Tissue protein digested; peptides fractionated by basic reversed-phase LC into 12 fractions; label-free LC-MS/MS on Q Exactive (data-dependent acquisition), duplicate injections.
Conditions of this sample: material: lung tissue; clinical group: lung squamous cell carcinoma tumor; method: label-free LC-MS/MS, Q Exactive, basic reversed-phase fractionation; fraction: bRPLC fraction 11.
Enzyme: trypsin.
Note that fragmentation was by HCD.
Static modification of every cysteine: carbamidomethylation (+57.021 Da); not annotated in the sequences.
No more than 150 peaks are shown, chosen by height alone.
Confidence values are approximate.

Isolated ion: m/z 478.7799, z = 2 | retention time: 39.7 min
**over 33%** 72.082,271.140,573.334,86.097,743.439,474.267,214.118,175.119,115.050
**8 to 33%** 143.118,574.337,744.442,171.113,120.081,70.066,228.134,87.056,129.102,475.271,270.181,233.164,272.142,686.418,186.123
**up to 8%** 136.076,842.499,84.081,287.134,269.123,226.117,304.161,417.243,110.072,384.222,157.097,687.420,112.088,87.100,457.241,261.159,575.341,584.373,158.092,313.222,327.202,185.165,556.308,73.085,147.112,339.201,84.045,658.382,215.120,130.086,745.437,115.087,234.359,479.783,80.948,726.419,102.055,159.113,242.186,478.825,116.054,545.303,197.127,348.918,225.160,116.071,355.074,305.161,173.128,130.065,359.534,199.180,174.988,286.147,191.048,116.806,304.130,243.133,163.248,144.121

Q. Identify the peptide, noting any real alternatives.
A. (+43.01)-AVGIVGIER 99%

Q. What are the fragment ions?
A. 72.082 -> V immonium, 73.085 -> V immonium isotope, 84.045 -> E-H2O immonium, 86.097 -> L/I immonium, 87.056 -> a1, 87.100 -> L/I immonium isotope, 102.055 -> E immonium, 112.088 -> R-NH3 immonium, 115.050 -> b1, 116.054 -> b1 isotope, 129.102 -> internal VG-CO, 143.118 -> internal GI-CO, 144.121 -> internal GI-CO isotope, 157.097 -> internal VG, 158.092 -> y1-NH3, 171.113 -> internal GI, 175.119 -> y1, 186.123 -> a2, 214.118 -> b2, 215.120 -> b2 isotope, 243.133 -> internal IE, 270.181 -> internal VGI, 271.140 -> b3, 272.142 -> b3 isotope, 287.134 -> y2-NH3, 304.161 -> y2, 327.202 -> internal GIVG, 384.222 -> b4, 417.243 -> y3, 457.241 -> y4-NH3, 474.267 -> y4, 475.271 -> y4 isotope, 556.308 -> y5-NH3, 573.334 -> y5, 574.337 -> y5 isotope, 575.341 -> y5 2nd isotope, 686.418 -> y6, 687.420 -> y6 isotope, 726.419 -> y7-NH3, 743.439 -> y7, 744.442 -> y7 isotope